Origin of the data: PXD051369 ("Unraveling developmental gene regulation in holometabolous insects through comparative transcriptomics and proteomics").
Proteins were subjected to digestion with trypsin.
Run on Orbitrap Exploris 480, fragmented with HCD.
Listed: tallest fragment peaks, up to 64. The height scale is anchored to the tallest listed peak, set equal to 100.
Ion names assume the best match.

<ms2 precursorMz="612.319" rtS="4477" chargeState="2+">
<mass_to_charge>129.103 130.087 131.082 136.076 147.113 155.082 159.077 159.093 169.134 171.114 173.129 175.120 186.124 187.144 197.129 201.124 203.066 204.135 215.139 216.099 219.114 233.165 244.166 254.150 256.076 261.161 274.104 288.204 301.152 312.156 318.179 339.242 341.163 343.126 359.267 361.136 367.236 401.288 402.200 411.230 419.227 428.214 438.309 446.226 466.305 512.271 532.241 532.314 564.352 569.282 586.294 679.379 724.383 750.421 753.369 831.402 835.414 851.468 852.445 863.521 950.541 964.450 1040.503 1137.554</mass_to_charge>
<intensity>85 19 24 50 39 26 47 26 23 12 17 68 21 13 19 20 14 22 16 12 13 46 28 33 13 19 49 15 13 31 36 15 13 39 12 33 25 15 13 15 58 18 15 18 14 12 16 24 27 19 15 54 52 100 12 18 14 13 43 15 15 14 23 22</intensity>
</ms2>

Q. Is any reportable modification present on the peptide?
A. No.

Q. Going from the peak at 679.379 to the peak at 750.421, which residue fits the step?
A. The spacing of 71.042 matches alanine (A), whose residue mass is 71.037.

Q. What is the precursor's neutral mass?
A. Neutral mass: 1222.623 Da; formula: (m/z − 1.00728) × 2.

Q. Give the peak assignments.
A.
mz,ion
147.113,y1 +K
204.135,y2 +G
318.179,y3 +N
419.227,y4 +T
532.314,y5 +L
679.379,y6 +F
750.421,y7 +A
950.541,y9 +SI
159.077,b2 +TG
274.104,b3 +D
361.136,b4 +S
129.103,y1-H2O
130.087,y1-NH3
186.124,y2-H2O
301.152,y3-NH3
402.200,y4-NH3
343.126,b4-H2O
131.082,a2

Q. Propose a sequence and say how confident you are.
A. TGDSIAFLTNGK
Conf.: 99%

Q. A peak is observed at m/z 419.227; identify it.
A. It is y4 at m/z 419.227: the last 4 residues (TNGK), charge 1+.